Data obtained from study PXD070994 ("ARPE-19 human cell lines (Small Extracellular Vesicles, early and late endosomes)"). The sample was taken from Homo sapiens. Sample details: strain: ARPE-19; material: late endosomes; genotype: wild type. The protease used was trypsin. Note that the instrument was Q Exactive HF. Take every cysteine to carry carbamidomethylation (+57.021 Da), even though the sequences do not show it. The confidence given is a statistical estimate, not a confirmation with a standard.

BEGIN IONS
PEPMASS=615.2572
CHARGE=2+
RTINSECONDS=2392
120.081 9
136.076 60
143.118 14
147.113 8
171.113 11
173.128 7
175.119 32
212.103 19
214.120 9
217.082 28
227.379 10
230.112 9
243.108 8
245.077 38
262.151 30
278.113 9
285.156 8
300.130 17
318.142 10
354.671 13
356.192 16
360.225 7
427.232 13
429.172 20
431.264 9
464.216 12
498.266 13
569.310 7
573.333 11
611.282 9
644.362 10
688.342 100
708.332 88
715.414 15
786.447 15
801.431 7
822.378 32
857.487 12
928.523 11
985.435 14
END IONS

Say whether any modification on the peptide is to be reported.
No, nothing to report.

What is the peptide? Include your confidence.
{"DEYNPFSDSR": "high, 99%"}

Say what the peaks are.
120.081 immonium F, 136.076 immonium Y, 175.119 y1, 212.103 NP internal, 217.082 a2, 245.077 b2, 262.151 y2, 278.113 YN internal, 354.671 y6²⁺, 464.216 y4, 611.282 y5, 708.332 y6, 822.378 y7, 985.435 y8

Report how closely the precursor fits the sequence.
Calculation gives m/z 615.2571, hence an error of +0.2 ppm.

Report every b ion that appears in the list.
b2.